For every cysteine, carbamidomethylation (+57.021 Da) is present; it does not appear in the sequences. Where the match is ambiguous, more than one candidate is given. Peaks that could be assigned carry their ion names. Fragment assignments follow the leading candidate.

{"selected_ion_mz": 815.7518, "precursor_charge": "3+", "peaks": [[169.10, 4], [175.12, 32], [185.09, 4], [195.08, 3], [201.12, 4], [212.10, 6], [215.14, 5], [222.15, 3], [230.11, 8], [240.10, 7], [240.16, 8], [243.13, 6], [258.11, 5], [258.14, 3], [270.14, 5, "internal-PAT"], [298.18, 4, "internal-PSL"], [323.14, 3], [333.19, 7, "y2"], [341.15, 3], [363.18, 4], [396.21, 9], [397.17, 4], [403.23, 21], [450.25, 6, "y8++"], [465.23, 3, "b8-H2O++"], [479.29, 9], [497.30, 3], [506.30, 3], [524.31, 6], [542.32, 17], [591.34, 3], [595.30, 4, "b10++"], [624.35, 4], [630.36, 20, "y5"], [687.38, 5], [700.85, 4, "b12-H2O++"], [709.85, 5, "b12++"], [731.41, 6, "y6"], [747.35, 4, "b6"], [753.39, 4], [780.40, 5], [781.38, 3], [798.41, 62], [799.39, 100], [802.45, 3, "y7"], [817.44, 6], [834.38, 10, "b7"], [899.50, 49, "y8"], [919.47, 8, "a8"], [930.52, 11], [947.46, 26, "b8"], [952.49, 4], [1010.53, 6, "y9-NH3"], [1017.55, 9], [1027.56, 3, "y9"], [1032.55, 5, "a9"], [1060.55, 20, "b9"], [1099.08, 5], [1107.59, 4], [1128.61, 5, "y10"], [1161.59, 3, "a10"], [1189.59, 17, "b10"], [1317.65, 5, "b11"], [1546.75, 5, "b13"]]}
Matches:
1) RIETSCSLLEQTQPATPSLWK (prob. 99%)
Modifications: only the fixed ones
Elemental formula: C106H173N29O35S
Mass error: -1.4 ppm
Explained intensity: 36%
Backbone bonds with an ion: 12 of 20
Protein: Nibrin (NBN, O60934)
Position in protein: 482-502
Termini: one end was not made by the enzyme

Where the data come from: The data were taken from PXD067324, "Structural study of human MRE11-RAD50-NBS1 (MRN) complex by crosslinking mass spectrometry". In terms of species, the sample is from Homo sapiens. Conditions of this sample: material: purified recombinant MRN complex with ATM and DNA; strain: Expi293F (expression host); treatment: BS3 crosslinking with 80 bp dsDNA, ATP and ATM; extract: in-gel trypsin digest. Digest: trypsin. The mass spectrometer was Orbitrap Exploris 480. Processing: isotope clusters collapsed and converted to charge 1; other peaks left as measured.